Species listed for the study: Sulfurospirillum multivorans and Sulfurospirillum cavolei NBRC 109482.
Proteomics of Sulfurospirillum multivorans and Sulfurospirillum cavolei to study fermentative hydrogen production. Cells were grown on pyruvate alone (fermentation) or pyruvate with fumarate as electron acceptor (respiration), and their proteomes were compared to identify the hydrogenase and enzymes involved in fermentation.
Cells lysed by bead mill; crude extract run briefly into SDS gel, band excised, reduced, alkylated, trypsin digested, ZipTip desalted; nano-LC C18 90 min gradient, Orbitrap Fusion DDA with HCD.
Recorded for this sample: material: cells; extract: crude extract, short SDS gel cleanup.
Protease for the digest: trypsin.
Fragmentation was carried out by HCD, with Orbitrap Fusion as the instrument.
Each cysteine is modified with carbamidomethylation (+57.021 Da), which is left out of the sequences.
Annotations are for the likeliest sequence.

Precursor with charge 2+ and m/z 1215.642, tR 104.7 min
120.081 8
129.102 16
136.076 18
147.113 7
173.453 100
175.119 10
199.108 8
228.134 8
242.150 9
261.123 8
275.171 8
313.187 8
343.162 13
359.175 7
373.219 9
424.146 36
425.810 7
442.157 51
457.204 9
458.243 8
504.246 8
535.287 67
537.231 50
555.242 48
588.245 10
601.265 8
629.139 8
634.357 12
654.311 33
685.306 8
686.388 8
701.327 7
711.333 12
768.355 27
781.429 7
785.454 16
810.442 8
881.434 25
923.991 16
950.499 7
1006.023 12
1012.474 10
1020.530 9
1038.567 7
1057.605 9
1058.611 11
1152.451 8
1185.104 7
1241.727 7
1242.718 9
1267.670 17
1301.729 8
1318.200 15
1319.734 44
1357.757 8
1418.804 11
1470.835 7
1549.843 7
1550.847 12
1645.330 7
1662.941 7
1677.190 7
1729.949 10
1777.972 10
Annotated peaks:
m/z 535.287: y5+
m/z 442.157: b5+
m/z 537.231: b6-H2O+
m/z 555.242: b6+
m/z 1319.734: y13+
m/z 424.146: b5-H2O+
m/z 654.311: b7+
m/z 768.355: b9+
m/z 881.434: b10+
m/z 136.076: imm. Y
m/z 129.102: y1-H2O+
m/z 1550.847: y15+ 13C
m/z 711.333: b8+
m/z 634.357: y6+
m/z 1418.804: y14+
m/z 1012.474: b11+
m/z 242.150: internal IAG
m/z 275.171: y3+
m/z 120.081: imm. F
m/z 261.123: internal PY
m/z 1301.729: y13-H2O+
m/z 228.134: internal GGI
m/z 359.175: internal GGIM
m/z 147.113: y1+
m/z 1549.843: y15+
m/z 1038.567: y10+
m/z 1662.941: y16+
m/z 781.429: y7+
Leading candidate: GN[-17.0265]ADTIVGGIMVPIAGVTFVPYAGK
Estimated probability: 0.70